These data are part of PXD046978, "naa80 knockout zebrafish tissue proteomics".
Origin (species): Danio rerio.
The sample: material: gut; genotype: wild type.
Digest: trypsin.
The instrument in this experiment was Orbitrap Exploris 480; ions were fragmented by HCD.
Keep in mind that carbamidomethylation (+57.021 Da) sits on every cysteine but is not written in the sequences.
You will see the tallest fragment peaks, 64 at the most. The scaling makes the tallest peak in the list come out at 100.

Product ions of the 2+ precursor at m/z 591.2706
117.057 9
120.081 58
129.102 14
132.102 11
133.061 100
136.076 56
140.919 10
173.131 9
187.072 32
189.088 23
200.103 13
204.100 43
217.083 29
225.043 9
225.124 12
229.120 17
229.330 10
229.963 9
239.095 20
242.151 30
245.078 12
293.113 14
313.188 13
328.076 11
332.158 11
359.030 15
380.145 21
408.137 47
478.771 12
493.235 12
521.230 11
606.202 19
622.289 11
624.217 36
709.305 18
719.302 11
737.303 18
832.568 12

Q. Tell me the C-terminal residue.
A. Asparagine, written N.

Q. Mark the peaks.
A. 133.061 y1; 136.076 immonium Y; 204.100 y2; 624.217 b5; 187.072 y2-NH3; 242.151 internal LQ; 217.083 b2; 189.088 a2; 380.145 b3; 606.202 b5-H2O; 737.303 b6; 709.305 a6; 229.120 internal DI; 293.113 internal EY; 313.188 internal LQA; 200.103 internal QA; 245.078 internal ED; 332.158 y3; 521.230 internal YEDI; 719.302 b6-H2O

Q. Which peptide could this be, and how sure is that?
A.
1. SEYEDILQAN, 99%